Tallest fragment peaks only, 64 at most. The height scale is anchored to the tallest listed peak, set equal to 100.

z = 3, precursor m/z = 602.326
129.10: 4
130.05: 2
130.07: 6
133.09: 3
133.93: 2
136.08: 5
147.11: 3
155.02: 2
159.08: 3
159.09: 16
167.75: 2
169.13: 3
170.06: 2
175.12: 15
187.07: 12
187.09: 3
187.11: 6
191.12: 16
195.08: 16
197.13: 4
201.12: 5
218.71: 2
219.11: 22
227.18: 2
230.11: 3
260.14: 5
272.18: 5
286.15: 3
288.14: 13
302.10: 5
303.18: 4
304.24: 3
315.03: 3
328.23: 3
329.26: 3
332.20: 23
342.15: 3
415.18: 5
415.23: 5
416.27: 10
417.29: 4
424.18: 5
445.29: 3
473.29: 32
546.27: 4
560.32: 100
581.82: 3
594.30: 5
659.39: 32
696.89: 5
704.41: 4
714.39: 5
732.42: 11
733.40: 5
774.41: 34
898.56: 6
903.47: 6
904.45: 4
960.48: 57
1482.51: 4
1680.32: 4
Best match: FALITWIGEN[Deamidated]VSGLQR [99%]
Modified residues: deamidation on N10
Theoretical neutral mass: 1803.9519 Da
Bond coverage: 13 of 15
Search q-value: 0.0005
Neutral mass: 1803.956 Da
Fragment ions: y5 560.32, y9 960.48, y7 774.41, y6 659.39, y4 473.29, b3 332.20, b2 219.11, a2 191.12, immonium W 159.09, y1 175.12, internal-TW 288.14, internal-GE 187.07, b6 732.42, y3 416.27, internal-VS 187.11, y8 903.47, internal-GEN[Deamidated] 302.10, b6-18 714.39, internal-IGEN[Deamidated] 415.18, internal-TW-28 260.14, a4 417.29, y2 303.18, b4 445.29, internal-GE-28 159.08, y2-17 286.15, internal-LI 227.18

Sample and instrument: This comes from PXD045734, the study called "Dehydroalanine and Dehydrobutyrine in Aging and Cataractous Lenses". The specimen is from Homo sapiens. Conditions of this sample: material: lens fiber cells; extract: urea-insoluble fraction. Cleavage enzyme: trypsin. Data were collected with HCD fragmentation on Q Exactive.